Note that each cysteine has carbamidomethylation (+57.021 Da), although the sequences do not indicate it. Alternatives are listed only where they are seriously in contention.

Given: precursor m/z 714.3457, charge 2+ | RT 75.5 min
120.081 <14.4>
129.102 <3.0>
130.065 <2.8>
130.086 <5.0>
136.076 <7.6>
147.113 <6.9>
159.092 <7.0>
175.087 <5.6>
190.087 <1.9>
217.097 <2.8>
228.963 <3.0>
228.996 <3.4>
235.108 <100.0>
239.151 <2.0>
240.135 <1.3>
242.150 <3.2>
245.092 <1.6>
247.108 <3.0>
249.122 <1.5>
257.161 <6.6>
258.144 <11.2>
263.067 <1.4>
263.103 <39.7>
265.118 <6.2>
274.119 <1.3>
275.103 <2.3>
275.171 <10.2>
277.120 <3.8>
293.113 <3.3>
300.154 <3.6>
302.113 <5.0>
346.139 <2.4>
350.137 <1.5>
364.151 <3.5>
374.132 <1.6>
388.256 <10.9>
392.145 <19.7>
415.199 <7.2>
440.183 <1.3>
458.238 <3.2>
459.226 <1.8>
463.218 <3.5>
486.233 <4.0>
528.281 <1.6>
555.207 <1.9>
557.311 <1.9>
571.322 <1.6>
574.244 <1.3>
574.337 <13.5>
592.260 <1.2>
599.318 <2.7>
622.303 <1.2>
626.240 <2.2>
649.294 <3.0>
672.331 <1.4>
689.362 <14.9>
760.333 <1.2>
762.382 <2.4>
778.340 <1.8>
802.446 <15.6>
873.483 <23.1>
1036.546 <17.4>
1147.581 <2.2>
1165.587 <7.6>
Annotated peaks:
y1	147.113
y2	275.171
y3	388.256
y4	574.337
y5	689.362
y6	802.446
y7	873.483
y8	1036.546
y9	1165.587
b2	263.103
b3	392.145
b4	555.207
b5	626.240
y1-H2O	129.102
y1-NH3	130.086
y2-H2O	257.161
y2-NH3	258.144
y4-NH3	557.311
y5-NH3	672.331
y9-H2O	1147.581
b2-H2O	245.092
b3-H2O	374.132
a2	235.108
a3	364.151
int LQ	242.150
int FE-CO	249.122
int EY-CO	265.118
int DW-CO	274.119
int EY-H2O	275.103
int FE	277.120
int EY	293.113
int ALD	300.154
int DW	302.113
int LDW	415.199
int FEY	440.183
int YALD	463.218
int ALDW	486.233
int LDWL	528.281
imm F	120.081
imm Y	136.076
imm W	159.092
Interpretation: DFEYALDWLQK (firm, 99%)
Elemental formula: C68H94N14O20 | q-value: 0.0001 | Neutral mass: 1426.677 Da

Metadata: Sample details: organism: Metallosphaera javensis; material: whole cells; treatment: none (host monoculture). Enzyme: trypsin. Instrument: Orbitrap Exploris 480; fragmentation: HCD.